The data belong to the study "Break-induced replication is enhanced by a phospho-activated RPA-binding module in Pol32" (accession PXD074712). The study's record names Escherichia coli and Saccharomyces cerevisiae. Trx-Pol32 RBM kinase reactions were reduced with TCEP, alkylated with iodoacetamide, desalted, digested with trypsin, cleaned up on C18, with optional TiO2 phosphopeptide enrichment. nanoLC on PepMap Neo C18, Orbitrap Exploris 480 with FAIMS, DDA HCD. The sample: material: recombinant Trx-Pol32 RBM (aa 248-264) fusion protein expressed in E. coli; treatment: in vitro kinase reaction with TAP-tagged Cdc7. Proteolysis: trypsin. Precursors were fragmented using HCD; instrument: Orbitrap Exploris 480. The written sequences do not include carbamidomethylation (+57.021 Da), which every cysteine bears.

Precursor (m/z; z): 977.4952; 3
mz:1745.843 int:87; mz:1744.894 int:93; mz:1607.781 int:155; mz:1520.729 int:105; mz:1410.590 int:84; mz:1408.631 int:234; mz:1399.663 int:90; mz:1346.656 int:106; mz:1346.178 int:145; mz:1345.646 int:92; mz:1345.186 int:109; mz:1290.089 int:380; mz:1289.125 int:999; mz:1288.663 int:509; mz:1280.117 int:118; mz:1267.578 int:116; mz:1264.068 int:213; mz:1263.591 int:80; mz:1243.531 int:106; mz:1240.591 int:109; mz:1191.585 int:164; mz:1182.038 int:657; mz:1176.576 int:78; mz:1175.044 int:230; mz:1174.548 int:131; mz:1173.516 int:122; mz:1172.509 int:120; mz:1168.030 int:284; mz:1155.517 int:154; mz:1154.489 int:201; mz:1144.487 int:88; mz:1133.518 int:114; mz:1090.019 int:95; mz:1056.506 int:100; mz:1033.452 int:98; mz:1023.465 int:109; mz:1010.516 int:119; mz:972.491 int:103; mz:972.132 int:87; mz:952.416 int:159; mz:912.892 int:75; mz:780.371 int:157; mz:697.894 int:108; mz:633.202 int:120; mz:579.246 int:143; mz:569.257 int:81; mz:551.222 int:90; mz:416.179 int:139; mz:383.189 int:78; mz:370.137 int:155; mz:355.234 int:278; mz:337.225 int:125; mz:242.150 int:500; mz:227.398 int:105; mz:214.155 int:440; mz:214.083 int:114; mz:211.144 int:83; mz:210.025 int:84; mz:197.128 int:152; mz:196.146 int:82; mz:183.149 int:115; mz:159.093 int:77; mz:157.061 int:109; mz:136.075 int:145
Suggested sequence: QLLPIGDQIAHHSGPVIMAGDFNAWSR (0.90)
PTMs: none
Formula: C131H200N38O37S
Mass error: -0.7 ppm
Matched intensity: 28%
Protein match: UPF0294 protein YafD (yafD, P0A8U4)
Organism: Escherichia coli
Measured neutral mass: 2929.464 Da
Order not fixed by the main ion series: Q1-L2, P4-H12, G14-V16, G20-D21, F22-R27
Peaks accounted for:
159.093: immonium W
214.155: a_2
242.150: b_2
337.225: b_3-H2O
355.234: b_3
780.371: y_6
952.416: y_8
1023.465: y_9
1154.489: y_10
1174.548: y_22-H2O++
1175.044: y_22-NH3++
1267.578: y_11
1280.117: y_24-NH3++
1345.186: y_25++
1520.729: y_14
1607.781: y_15